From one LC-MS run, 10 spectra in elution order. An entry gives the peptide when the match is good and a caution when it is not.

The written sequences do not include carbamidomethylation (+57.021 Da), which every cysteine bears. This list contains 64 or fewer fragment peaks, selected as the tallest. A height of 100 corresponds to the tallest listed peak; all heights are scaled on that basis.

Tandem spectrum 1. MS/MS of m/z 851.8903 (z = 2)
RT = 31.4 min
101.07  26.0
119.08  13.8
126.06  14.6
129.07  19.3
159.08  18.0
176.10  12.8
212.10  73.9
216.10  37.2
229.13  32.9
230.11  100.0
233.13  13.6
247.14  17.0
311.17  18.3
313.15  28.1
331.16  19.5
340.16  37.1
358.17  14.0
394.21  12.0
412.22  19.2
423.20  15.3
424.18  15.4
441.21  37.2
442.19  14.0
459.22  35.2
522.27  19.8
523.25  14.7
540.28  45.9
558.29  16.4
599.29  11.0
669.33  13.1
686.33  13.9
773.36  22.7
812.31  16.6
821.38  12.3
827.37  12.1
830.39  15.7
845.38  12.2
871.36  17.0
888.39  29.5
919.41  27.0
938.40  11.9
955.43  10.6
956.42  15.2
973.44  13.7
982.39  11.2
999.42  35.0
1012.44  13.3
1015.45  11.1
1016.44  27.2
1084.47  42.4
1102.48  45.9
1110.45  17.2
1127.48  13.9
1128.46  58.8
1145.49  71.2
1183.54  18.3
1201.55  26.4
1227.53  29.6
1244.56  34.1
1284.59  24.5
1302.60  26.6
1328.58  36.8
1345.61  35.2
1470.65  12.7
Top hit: GATQTVEQDSSHQTGR(+0.98)
Posterior probability: 0.95
Monoisotopic mass: 1701.7554 Da
Intensity explained: 64%
Residues whose order the peaks leave open: G1-A2, H12-T14
Fragment ions: y1 = 176.10; y2 = 233.13; y5 = 599.29; y6 = 686.33; y7 = 773.36; y8 = 888.39; y9 = 1016.44; y10 = 1145.49; y11 = 1244.56; y12 = 1345.61; b2 = 129.07; b3 = 230.11; b4 = 358.17; b5 = 459.22; b6 = 558.29; b14 = 1470.65; y1-NH3 = 159.08; y2-NH3 = 216.10; y8-NH3 = 871.36; y9-NH3 = 999.42; y10-H2O = 1127.48; y10-NH3 = 1128.46; y11-NH3 = 1227.53; y12-NH3 = 1328.58; b3-H2O = 212.10; b4-H2O = 340.16; b5-H2O = 441.21; b5-NH3 = 442.19; b6-H2O = 540.28; b7-H2O = 669.33; a2 = 101.07; int(TQT-H2O) = 313.15; int(TQT) = 331.16

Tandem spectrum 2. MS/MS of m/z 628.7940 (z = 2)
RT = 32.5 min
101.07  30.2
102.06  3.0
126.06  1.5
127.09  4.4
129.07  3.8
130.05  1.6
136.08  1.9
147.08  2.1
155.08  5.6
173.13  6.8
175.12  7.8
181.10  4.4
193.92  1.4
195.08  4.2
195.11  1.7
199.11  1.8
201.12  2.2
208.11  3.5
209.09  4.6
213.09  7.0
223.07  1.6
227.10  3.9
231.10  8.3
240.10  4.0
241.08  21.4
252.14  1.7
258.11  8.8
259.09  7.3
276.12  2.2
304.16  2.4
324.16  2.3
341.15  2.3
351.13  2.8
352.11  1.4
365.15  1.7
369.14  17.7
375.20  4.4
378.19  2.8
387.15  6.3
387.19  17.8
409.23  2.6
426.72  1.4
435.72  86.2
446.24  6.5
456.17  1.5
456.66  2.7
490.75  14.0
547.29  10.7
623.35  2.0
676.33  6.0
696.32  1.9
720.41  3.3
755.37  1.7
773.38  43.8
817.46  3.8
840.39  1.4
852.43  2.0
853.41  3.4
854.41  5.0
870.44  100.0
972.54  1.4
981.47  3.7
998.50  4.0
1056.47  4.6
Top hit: EEQPPETAAQ(+0.98)R
Posterior probability: 0.99
Monoisotopic mass: 1255.5681 Da
Intensity explained: 82%
Residues whose order the peaks leave open: none
Fragment ions: y1 = 175.12; y2 = 304.16; y3 = 375.20; y4 = 446.24; y5 = 547.29; y6 = 676.33; y7 = 773.38; y7++ = 387.19; y8 = 870.44; y8++ = 435.72; y9 = 998.50; b2 = 259.09; b3 = 387.15; y7-H2O = 755.37; y7-H2O++ = 378.19; y8-H2O = 852.43; y8-NH3 = 853.41; y8-H2O++ = 426.72; y9-NH3 = 981.47; y9-H2O++ = 490.75; b2-H2O = 241.08; b3-H2O = 369.14; a1 = 102.06; a2 = 231.10; int(PP) = 195.11; int(PE-CO) = 199.11; int(PE-H2O) = 209.09; int(PE) = 227.10; int(EQ-H2O) = 240.10; int(EQ) = 258.11; int(PPE) = 324.16; immonium Q = 101.07

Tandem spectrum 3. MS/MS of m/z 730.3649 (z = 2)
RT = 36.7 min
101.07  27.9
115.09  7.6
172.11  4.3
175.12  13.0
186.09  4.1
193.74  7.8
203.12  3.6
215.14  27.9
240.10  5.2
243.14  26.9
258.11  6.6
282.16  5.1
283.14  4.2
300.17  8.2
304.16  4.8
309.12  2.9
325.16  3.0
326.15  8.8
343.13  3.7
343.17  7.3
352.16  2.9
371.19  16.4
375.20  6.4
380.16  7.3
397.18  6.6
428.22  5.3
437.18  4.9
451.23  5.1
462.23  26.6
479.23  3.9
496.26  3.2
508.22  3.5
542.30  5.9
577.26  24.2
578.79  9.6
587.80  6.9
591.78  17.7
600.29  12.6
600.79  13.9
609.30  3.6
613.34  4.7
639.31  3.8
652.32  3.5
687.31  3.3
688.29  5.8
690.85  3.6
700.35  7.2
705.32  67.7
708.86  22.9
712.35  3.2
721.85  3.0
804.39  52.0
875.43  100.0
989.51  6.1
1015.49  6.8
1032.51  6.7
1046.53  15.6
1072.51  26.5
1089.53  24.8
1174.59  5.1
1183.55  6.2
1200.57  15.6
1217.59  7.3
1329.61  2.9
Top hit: LEQGR(+0.98)AVQDSAER
Posterior probability: 0.99
Monoisotopic mass: 1458.7063 Da
Intensity explained: 74%
Residues whose order the peaks leave open: L1-E2
Fragment ions: y1 = 175.12; y2 = 304.16; y3 = 375.20; y4 = 462.23; y5 = 577.26; y6 = 705.32; y7 = 804.39; y8 = 875.43; y9 = 1032.51; y10 = 1089.53; y11 = 1217.59; y11++ = 609.30; b2 = 243.14; b3 = 371.19; b4 = 428.22; b11++ = 578.79; y6-H2O = 687.31; y6-NH3 = 688.29; y9-NH3 = 1015.49; y10-NH3 = 1072.51; y11-NH3 = 1200.57; y11-H2O++ = 600.29; y11-NH3++ = 600.79; y12-NH3 = 1329.61; b6-NH3 = 639.31; a2 = 215.14; p-NH3++ = 721.85; int(QG) = 186.09; int(EQ-H2O) = 240.10; int(EQ) = 258.11; int(QGR(+0.98)) = 343.17; immonium Q = 101.07

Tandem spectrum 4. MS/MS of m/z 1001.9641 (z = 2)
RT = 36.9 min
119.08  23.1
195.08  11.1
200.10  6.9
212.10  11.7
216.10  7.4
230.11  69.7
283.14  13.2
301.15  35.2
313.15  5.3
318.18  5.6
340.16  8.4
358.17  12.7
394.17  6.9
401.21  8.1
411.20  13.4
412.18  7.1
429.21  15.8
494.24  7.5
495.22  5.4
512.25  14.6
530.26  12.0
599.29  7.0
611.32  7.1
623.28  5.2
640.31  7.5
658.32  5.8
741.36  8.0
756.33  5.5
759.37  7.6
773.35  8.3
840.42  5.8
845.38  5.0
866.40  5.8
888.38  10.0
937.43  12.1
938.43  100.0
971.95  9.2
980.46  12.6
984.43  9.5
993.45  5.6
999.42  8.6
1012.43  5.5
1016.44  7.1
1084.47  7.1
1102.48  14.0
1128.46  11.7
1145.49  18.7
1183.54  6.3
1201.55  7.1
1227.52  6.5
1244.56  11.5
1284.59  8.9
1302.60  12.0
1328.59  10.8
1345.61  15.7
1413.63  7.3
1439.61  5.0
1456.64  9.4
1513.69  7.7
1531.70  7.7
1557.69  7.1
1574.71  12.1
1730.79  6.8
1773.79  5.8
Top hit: TQAGATQTVEQDSSHQ(+0.98)TGR
Posterior probability: 0.99
Monoisotopic mass: 2001.8988 Da
Intensity explained: 56%
Residues whose order the peaks leave open: T1-Q2, H15-R19
Fragment ions: y5 = 599.29; y7 = 773.35; y8 = 888.38; y9 = 1016.44; y10 = 1145.49; y11 = 1244.56; y12 = 1345.61; y14 = 1574.71; y17 = 1773.79; b2 = 230.11; b3 = 301.15; b4 = 358.17; b5 = 429.21; b6 = 530.26; b7 = 658.32; b8 = 759.37; y7-NH3 = 756.33; y9-NH3 = 999.42; y10-NH3 = 1128.46; y11-NH3 = 1227.52; y12-NH3 = 1328.59; y13-NH3 = 1456.64; y14-NH3 = 1557.69; b2-H2O = 212.10; b3-H2O = 283.14; b4-H2O = 340.16; b5-H2O = 411.20; b5-NH3 = 412.18; b6-H2O = 512.25; b7-H2O = 640.31; b8-H2O = 741.36; b9-H2O = 840.42; a5 = 401.21; p-NH3++ = 993.45; int(QA) = 200.10

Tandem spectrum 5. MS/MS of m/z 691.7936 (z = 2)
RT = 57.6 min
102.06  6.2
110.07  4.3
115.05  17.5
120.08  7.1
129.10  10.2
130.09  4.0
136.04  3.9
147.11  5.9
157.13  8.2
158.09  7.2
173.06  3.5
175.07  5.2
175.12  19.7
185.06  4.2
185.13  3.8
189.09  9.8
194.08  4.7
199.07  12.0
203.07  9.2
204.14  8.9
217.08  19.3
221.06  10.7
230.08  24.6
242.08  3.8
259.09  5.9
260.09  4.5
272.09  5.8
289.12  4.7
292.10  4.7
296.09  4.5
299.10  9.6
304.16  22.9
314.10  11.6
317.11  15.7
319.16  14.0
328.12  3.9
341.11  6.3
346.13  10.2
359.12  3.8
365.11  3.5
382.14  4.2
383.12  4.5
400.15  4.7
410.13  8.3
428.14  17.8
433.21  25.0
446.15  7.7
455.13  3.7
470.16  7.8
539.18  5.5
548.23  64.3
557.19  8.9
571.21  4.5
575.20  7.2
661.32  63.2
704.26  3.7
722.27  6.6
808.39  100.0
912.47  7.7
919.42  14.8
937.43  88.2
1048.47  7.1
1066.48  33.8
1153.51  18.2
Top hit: GGDSEQ(+0.98)FIDEER
Posterior probability: 0.99
Monoisotopic mass: 1381.5634 Da
Intensity explained: 80%
Residues whose order the peaks leave open: none
Fragment ions: y1 = 175.12; y2 = 304.16; y3 = 433.21; y4 = 548.23; y5 = 661.32; y6 = 808.39; y7 = 937.43; y8 = 1066.48; y9 = 1153.51; b2 = 115.05; b3 = 230.08; b4 = 317.11; b5 = 446.15; b6 = 575.20; b7 = 722.27; y1-NH3 = 158.09; y7-H2O = 919.42; y8-H2O = 1048.47; b4-H2O = 299.10; b5-H2O = 428.14; b6-H2O = 557.19; b7-H2O = 704.26; a4 = 289.12; int(GD) = 173.06; int(DS-CO) = 175.07; int(DS-H2O) = 185.06; int(SE-CO) = 189.09; int(SE-H2O) = 199.07; int(DS) = 203.07; int(SE) = 217.08; int(GDS-H2O) = 242.08; int(EQ(+0.98)) = 259.09; int(GDS) = 260.09; int(SEQ(+0.98)-H2O) = 328.12; int(SEQ(+0.98)) = 346.13; immonium E = 102.06; immonium F = 120.08

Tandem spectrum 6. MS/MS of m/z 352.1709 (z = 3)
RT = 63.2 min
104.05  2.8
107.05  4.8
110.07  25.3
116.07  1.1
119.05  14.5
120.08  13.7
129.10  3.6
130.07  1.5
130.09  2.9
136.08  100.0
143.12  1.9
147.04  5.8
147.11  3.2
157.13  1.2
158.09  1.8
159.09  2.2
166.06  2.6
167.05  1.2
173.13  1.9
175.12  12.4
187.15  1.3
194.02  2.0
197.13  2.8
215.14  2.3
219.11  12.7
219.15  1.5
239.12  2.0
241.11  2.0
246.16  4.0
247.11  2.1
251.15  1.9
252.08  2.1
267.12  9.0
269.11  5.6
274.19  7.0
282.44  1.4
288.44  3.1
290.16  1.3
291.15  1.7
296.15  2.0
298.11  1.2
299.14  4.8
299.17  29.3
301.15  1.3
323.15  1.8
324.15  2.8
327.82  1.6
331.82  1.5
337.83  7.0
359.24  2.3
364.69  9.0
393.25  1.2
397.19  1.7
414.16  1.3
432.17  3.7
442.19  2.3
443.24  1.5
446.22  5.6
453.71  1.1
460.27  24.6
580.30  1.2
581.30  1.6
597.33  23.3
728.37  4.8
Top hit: YYMHWVR
Posterior probability: 0.99
Monoisotopic mass: 1053.4855 Da
Intensity explained: 67%
Residues whose order the peaks leave open: none
Fragment ions: y1 = 175.12; y2 = 274.19; y3 = 460.27; y4 = 597.33; y4++ = 299.17; y5 = 728.37; y5++ = 364.69; y6++ = 446.22; y1-NH3 = 158.09; y3-NH3 = 443.24; y4-NH3 = 580.30; a2 = 299.14; int(MH-CO) = 241.11; int(MH) = 269.11; int(HW-CO) = 296.15; int(HW) = 324.15; int(YMH) = 432.17; immonium M = 104.05; immonium H = 110.07; immonium Y = 136.08; immonium W = 159.09

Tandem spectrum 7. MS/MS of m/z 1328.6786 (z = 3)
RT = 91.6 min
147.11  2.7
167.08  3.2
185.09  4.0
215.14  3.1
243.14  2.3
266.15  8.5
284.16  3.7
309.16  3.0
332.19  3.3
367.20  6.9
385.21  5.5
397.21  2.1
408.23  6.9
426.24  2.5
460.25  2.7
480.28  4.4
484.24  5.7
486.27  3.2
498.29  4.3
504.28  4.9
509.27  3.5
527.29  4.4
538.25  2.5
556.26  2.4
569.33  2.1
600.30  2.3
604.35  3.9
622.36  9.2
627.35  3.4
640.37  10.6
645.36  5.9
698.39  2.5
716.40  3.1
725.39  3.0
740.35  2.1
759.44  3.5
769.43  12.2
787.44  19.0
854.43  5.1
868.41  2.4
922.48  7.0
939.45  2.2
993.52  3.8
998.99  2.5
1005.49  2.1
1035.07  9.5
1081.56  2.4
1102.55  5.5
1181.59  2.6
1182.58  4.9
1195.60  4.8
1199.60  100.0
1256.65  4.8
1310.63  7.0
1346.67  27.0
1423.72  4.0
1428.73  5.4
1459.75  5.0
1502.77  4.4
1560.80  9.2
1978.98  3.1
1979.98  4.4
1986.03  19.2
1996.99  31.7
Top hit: SVTHVFGSGTQLTVLSQPKATPSVTLFPPSSEELQANK as its M+1 isotope
Posterior probability: 0.55
Other candidates: SVTHVFGSGTQ(+0.98)LTVLSQPKATPSVTLFPPSSEELQANK (0.15); SVTHVFGSGTQLTVLSQ(+0.98)PKATPSVTLFPPSSEELQANK (0.15)
Fragment ions under the best match: y1 = 147.11; y3 = 332.19; y4 = 460.25; y9 = 1005.49; y10 = 1102.55; y11 = 1199.60; y11++ = 600.30; y12 = 1346.67; y13 = 1459.75; y14 = 1560.80; y17++ = 922.48; y11-H2O = 1181.59; y11-NH3 = 1182.58; int(PSV-H2O) = 266.15; int(PSV) = 284.16; int(TPSV) = 385.21; int(LSQP) = 426.24; int(PSVTL) = 498.29; int(PSVTLF) = 645.36

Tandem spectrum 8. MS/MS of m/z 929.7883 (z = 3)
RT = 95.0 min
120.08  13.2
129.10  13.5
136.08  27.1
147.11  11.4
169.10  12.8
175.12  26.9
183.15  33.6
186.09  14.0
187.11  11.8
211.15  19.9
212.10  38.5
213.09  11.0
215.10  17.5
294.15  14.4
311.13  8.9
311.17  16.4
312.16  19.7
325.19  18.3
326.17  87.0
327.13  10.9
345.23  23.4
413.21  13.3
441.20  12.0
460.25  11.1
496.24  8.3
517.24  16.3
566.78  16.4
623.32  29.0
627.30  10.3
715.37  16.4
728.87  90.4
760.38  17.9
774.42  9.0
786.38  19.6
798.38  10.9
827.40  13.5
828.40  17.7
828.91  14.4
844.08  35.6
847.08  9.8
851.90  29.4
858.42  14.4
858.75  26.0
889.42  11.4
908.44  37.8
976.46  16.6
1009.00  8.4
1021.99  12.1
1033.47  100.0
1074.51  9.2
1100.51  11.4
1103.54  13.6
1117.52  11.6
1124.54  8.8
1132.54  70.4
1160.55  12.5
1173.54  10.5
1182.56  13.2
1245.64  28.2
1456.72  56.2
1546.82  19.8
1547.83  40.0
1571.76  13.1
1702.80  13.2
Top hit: VDPLDSTSR(+0.98)IMDPNIVGSEHYDVAR
Posterior probability: 0.98
Monoisotopic mass: 2786.3181 Da
Intensity explained: 75%
Residues whose order the peaks leave open: V1-D2, L4-D5, T7-R9, P13-N14, V23-A24
Fragment ions: y1 = 175.12; y3 = 345.23; y4 = 460.25; y5 = 623.32; y6 = 760.38; y7 = 889.42; y8 = 976.46; y9 = 1033.47; y9++ = 517.24; y10 = 1132.54; y10++ = 566.78; y11 = 1245.64; y13 = 1456.72; y13++ = 728.87; y14 = 1571.76; y14++ = 786.38; y15 = 1702.80; y15++ = 851.90; y16++ = 908.44; y20++ = 1124.54; y23+++ = 858.42; b2 = 215.10; b3 = 312.16; b6 = 627.30; y18-NH3++ = 1021.99; y21-NH3++ = 1173.54; b3-H2O = 294.15; b20-NH3++ = 1074.51; a2 = 187.11; int(PL-CO) = 183.15; int(PL) = 211.15; int(PN) = 212.10; int(DP) = 213.09; int(PNI) = 325.19; int(DPL) = 326.17; int(DPN) = 327.13; int(PLDS) = 413.21; int(DPLD) = 441.20; immonium Y = 136.08; y23+++ isotope = 858.75

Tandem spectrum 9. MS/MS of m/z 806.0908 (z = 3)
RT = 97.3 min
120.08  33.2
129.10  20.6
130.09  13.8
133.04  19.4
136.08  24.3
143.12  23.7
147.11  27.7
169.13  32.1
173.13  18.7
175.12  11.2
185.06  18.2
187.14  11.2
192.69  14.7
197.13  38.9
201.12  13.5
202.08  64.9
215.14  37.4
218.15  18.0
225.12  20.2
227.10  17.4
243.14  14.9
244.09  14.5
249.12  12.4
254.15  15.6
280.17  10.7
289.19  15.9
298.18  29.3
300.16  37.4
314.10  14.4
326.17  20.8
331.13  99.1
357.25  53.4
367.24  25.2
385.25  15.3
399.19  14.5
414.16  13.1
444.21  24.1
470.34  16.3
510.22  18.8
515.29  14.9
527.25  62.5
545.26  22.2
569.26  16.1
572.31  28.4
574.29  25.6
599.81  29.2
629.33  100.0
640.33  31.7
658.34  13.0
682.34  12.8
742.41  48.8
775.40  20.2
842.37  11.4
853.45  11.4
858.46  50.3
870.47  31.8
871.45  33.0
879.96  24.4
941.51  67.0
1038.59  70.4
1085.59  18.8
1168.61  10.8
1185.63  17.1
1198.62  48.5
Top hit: SNEITIPVTFESR(+0.98)AQLGGPEAAK
Posterior probability: 0.80
Other candidates: SNEITIPVTFESRAQ(+0.98)LGGPEAAK (0.15)
The site of the modification is ambiguous.
Fragment ions under the best match: y1 = 147.11; y2 = 218.15; y3 = 289.19; y5 = 515.29; y6 = 572.31; y7 = 629.33; y8 = 742.41; y9 = 870.47; y10 = 941.51; y12 = 1185.63; y17++ = 879.96; b2 = 202.08; b3 = 331.13; b4 = 444.21; b5 = 545.26; b6 = 658.34; y1-H2O = 129.10; y1-NH3 = 130.09; y2-NH3 = 201.12; y9-NH3 = 853.45; y12-NH3 = 1168.61; y17-NH3++ = 871.45; b2-NH3 = 185.06; b3-NH3 = 314.10; b5-H2O = 527.25; b6-H2O = 640.33; int(PV-CO) = 169.13; int(IT-CO) = 187.14; int(PV) = 197.13; int(IT) = 215.14; int(EI-H2O) = 225.12; int(PE) = 227.10; int(EI) = 243.14; int(NE) = 244.09; int(TF) = 249.12; int(PVT-H2O) = 280.17; int(PVT) = 298.18; int(PVTFE) = 574.29; immonium F = 120.08

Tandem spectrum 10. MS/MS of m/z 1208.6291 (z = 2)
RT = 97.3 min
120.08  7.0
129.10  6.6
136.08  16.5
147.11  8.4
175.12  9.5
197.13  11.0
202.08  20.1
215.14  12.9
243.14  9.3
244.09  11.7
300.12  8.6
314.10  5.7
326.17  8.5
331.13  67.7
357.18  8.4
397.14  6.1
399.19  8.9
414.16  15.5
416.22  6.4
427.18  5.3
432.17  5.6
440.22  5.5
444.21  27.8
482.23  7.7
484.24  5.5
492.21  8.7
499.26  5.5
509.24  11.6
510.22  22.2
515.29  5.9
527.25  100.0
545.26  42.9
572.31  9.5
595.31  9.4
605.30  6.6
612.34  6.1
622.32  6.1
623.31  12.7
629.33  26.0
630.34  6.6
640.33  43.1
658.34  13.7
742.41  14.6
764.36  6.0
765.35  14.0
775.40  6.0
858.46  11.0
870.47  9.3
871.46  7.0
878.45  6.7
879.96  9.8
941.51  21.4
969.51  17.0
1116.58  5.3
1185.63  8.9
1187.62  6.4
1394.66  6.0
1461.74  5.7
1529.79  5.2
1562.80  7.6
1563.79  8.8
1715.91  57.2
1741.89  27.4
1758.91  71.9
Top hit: SNEITIPVTFESR(+0.98)AQLGGPEAAK
Posterior probability: 0.75
Other candidates: SNEITIPVTFESRAQ(+0.98)LGGPEAAK (0.25)
The site of the modification is ambiguous.
Fragment ions under the best match: y1 = 147.11; y5 = 515.29; y6 = 572.31; y7 = 629.33; y8 = 742.41; y9 = 870.47; y10 = 941.51; y12 = 1185.63; y14 = 1461.74; y15 = 1562.80; y17 = 1758.91; y17++ = 879.96; b2 = 202.08; b3 = 331.13; b4 = 444.21; b5 = 545.26; b6 = 658.34; y1-H2O = 129.10; y17-NH3 = 1741.89; y17-NH3++ = 871.46; b3-NH3 = 314.10; b4-NH3 = 427.18; b5-H2O = 527.25; b6-H2O = 640.33; a4 = 416.22; int(PV) = 197.13; int(IT) = 215.14; int(EI) = 243.14; int(NE) = 244.09; int(NEI) = 357.18; immonium F = 120.08; y15 isotope = 1563.79

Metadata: Sample organism: Homo sapiens. Recorded for this sample: material: saliva; clinical group: healthy; fraction: 5. Fragmented by HCD.